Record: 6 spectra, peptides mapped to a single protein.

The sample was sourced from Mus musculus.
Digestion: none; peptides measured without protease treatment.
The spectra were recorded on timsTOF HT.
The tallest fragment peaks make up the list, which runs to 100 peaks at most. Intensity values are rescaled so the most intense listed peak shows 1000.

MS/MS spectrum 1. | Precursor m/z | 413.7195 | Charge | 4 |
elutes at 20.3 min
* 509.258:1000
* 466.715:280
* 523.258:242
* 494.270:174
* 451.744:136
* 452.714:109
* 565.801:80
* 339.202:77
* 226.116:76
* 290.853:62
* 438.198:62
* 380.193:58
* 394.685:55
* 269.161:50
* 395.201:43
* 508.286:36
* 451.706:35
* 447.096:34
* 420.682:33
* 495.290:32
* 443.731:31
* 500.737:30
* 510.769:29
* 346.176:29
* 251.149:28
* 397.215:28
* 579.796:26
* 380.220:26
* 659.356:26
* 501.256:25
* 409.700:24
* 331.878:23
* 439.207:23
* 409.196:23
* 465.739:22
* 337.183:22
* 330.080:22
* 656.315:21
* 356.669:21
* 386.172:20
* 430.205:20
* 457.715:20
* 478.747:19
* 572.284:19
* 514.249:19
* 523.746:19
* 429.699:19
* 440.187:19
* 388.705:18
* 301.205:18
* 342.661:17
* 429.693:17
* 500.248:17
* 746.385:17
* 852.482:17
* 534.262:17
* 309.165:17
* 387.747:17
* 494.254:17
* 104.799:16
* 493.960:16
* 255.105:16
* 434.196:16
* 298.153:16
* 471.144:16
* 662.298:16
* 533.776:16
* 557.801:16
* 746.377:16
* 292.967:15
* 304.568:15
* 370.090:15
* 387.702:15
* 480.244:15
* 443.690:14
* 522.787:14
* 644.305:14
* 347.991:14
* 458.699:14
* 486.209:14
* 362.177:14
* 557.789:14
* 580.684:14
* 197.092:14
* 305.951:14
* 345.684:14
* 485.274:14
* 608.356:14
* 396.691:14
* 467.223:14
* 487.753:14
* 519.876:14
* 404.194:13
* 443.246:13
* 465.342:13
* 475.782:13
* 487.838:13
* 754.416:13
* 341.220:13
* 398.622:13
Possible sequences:
1) DRSASRDSGLLPQIH [confident]
Explained peaks: y2 = 269.161 | y3 = 397.215 | y4 = 494.270 | b4 = 430.205 | b7^2 = 394.685 | b8^2 = 438.198 | b9^2 = 466.715 | b10^2 = 523.258 | b11^2 = 579.796 | y2-H2O = 251.149 | y3-NH3 = 380.193 | b2-NH3 = 255.105 | b6-NH3 = 656.315 | b7-NH3^2 = 386.172 | b8-NH3^2 = 429.693 | b9-H2O^2 = 457.715 | b10-H2O^2 = 514.249 | int(LPQ) = 339.202

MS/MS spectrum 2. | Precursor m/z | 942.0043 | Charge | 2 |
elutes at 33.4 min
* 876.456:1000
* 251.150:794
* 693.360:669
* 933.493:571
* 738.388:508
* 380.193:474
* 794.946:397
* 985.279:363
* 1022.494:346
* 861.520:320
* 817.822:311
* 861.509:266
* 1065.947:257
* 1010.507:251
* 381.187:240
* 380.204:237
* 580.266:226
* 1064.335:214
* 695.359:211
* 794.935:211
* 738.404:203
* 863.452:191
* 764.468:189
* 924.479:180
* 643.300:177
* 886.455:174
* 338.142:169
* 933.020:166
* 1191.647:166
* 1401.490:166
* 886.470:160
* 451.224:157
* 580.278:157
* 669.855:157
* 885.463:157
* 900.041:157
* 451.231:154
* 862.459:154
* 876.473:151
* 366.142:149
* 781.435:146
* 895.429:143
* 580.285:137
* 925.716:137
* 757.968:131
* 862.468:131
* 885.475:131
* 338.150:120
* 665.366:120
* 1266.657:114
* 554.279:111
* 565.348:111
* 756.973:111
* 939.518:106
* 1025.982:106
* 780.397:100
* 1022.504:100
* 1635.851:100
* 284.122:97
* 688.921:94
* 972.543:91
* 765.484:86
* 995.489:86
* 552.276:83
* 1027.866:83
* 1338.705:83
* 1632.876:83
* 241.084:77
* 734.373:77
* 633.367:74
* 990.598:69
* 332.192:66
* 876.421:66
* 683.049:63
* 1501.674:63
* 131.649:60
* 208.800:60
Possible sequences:
1) IHEAEISNQPLSRLYL [confident]
Explained peaks: y6 = 764.468 | y7 = 861.520 | y14 = 1632.876 | y15^2 = 885.463 | b2 = 251.150 | b3 = 380.193 | b4 = 451.231 | b5 = 580.278 | b6 = 693.360 | b7 = 780.397 | b9 = 1022.494 | b13^2 = 738.388 | b14^2 = 794.935 | b15^2 = 876.456 | y5-H2O = 633.367 | y8-NH3 = 972.543 | b8-H2O = 876.421 | a5 = 552.276 | a6 = 665.366 | prec-NH3^2 = 933.493 | int(HEA) = 338.150

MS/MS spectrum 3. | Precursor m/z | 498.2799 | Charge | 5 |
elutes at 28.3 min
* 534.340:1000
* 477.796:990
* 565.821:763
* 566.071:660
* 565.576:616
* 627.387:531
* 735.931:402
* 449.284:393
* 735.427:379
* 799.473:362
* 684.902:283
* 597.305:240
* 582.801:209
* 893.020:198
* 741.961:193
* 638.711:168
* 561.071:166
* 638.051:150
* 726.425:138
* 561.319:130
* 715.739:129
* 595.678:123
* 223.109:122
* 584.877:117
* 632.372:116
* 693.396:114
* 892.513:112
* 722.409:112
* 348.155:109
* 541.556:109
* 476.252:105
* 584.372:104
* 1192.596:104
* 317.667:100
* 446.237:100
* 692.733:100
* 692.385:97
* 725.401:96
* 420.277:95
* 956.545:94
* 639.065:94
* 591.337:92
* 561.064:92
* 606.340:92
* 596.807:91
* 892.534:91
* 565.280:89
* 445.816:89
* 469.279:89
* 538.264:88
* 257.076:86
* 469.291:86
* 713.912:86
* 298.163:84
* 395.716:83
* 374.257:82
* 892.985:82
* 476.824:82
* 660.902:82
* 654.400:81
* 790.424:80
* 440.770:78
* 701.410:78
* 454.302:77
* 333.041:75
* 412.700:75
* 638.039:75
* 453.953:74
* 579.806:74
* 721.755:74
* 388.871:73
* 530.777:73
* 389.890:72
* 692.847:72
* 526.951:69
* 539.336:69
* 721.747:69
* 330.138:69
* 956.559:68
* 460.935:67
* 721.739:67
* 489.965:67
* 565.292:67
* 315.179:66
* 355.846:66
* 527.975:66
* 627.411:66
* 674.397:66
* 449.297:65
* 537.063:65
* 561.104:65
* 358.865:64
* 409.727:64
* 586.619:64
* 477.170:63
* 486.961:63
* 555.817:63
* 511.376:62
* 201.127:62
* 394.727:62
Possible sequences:
1) DIPSYKWKTDSVIGPIRLKRD [confident]
Explained peaks: y7^2 = 449.284 | y8^2 = 477.796 | y9^2 = 534.340 | y11^2 = 627.387 | y12^2 = 684.902 | y13^2 = 735.427 | y14^2 = 799.473 | y15^2 = 892.513 | y16^2 = 956.559 | y16^3 = 638.039 | y7-NH3^2 = 440.770 | y8-NH3^2 = 469.279 | y13-H2O^2 = 726.425 | int(PSY) = 348.155 | int(PSYK) = 476.252 | int(IRLK) = 511.376 | int(SYKW) = 565.280 | int(YKWK) = 606.340 | int(PSYKWK) = 790.424 | y13^2 M+1 = 735.931 | y15^2 M+1 = 893.020

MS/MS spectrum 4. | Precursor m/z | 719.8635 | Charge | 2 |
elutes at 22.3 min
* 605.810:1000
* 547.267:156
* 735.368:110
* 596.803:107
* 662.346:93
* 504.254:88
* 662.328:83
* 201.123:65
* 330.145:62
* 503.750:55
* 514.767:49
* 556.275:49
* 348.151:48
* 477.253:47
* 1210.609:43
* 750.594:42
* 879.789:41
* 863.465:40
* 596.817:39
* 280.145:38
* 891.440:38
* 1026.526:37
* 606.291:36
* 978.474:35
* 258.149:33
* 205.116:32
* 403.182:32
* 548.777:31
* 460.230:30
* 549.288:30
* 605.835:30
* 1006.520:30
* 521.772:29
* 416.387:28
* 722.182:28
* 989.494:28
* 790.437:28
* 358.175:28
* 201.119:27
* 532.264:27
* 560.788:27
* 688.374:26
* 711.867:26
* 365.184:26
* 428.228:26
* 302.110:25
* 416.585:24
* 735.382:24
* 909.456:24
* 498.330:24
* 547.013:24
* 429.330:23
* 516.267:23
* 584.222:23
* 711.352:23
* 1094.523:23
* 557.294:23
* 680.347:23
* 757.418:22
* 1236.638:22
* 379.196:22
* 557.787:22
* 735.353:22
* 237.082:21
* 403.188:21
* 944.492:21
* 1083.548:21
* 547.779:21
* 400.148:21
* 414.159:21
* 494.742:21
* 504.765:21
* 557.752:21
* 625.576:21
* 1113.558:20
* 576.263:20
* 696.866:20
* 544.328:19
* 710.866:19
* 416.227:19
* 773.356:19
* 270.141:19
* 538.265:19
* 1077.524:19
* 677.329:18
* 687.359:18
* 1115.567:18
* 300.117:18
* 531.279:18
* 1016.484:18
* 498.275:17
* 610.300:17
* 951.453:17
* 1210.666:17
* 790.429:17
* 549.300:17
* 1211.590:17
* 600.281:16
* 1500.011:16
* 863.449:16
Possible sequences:
1) DIPSYKWKTDSV [confident]
Explained peaks: y2 = 205.116 | y5 = 549.288 | y6 = 735.368 | y7 = 863.465 | y8 = 1026.526 | y9 = 1113.558 | y10 = 1210.609 | y10^2 = 605.810 | y11^2 = 662.346 | b5 = 576.263 | y4-H2O = 403.182 | y5-H2O = 531.279 | y5-NH3 = 532.264 | y8-H2O^2 = 504.765 | y9-NH3^2 = 548.777 | y10-H2O^2 = 596.803 | a2 = 201.123 | prec-H2O^2 = 710.866 | prec-NH3^2 = 711.352 | int(SYK) = 379.196 | int(WKT) = 416.227 | int(KWKT) = 544.328 | int(PSYKW) = 662.328 | int(PSYKWK) = 790.429

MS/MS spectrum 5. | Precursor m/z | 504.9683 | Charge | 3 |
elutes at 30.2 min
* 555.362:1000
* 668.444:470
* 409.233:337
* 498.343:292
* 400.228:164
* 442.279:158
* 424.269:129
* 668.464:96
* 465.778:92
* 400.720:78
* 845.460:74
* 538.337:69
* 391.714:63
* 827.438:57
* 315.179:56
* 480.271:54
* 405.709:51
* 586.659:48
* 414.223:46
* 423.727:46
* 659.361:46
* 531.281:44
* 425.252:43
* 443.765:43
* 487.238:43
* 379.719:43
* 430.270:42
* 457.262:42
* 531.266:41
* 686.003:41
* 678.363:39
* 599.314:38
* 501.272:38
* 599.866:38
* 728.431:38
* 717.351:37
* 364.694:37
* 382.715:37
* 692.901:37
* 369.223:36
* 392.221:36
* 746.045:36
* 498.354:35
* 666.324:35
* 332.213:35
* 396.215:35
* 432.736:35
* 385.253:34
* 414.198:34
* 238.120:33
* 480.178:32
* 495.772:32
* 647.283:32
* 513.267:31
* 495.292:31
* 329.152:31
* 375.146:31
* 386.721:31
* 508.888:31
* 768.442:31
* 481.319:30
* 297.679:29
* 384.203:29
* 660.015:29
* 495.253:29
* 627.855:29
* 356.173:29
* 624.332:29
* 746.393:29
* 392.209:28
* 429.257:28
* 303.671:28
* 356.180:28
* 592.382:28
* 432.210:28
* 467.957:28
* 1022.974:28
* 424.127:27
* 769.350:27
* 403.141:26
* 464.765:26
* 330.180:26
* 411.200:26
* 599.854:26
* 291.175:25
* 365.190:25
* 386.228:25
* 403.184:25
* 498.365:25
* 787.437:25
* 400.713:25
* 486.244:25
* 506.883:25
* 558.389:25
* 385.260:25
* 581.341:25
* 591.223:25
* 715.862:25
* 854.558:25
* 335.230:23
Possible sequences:
1) KWKTDSVIGPIRL [confident]
Explained peaks: y4 = 498.343 | y5 = 555.362 | y6 = 668.444 | y8 = 854.558 | y11^2 = 599.866 | y12^2 = 692.901 | b2 = 315.179 | b5 = 659.361 | b5^2 = 330.180 | b6 = 746.393 | b7 = 845.460 | y4-NH3 = 481.319 | y5-NH3 = 538.337 | b6-H2O^2 = 364.694 | b6-NH3^2 = 365.190 | b7-H2O = 827.438 | b7-H2O^2 = 414.223 | int(TDSV) = 403.184 | int(GPIR) = 424.269 | int(KTDS) = 432.210

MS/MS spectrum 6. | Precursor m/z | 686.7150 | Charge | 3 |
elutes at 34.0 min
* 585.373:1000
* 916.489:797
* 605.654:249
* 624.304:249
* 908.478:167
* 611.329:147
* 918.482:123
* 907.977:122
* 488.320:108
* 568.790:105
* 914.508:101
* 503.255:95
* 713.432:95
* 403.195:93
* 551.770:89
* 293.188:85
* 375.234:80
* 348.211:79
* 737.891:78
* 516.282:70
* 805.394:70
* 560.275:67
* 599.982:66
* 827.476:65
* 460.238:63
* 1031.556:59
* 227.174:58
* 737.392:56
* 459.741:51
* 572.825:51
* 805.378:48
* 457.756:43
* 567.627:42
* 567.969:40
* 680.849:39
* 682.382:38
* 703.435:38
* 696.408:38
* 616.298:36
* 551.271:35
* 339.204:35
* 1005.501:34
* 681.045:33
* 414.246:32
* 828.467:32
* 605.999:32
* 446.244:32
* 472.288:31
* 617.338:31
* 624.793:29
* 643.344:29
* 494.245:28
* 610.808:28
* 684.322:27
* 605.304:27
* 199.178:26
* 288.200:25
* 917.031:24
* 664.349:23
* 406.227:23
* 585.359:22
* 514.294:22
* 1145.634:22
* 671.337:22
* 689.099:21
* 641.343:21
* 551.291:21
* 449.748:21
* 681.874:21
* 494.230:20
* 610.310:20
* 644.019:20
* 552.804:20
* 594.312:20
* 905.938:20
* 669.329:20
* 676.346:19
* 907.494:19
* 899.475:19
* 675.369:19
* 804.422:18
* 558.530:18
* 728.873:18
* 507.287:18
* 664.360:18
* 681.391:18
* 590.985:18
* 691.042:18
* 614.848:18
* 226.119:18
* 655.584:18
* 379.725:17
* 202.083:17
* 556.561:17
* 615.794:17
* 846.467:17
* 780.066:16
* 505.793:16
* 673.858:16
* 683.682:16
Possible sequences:
1) LLPQIHEAEISNQPLSRL [confident]
Explained peaks: y2 = 288.200 | y3 = 375.234 | y4 = 488.320 | y5 = 585.373 | y5^2 = 293.188 | y6 = 713.432 | y7 = 827.476 | y7^2 = 414.246 | y8 = 914.508 | y8^2 = 457.756 | y9^2 = 514.294 | y16^2 = 916.489 | y16^3 = 611.329 | b2 = 227.174 | b9 = 1031.556 | b9^2 = 516.282 | b10^2 = 572.825 | b13^2 = 737.392 | y6-NH3 = 696.408 | y6-H2O^2 = 348.211 | y16-H2O^2 = 907.494 | y16-NH3^2 = 907.977 | b12-H2O^2 = 664.349 | b13-NH3^2 = 728.873 | a2 = 199.178 | prec-NH3^3 = 681.045 | int(SN) = 202.083 | int(PQ) = 226.119 | int(LPQ) = 339.204 | int(PQIHE) = 605.304 | int(PQIHEA) = 676.346 | b13^2 M+1 = 737.891 | y16-NH3^2 M+1 = 908.478

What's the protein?
CUB and zona pellucida-like domain-containing protein 1 (Cuzd1, P70412).

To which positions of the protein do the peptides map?
DIPSYKWKTDSV (523-534), DIPSYKWKTDSVIGPIRLKRD (523-543), KWKTDSVIGPIRL (528-540), DRSASRDSGLLPQIH (543-557), LLPQIHEAEISNQPLSRL (552-569), IHEAEISNQPLSRLYL (556-571).

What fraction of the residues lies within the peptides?
Coverage: 49 of 607 residues, 8%.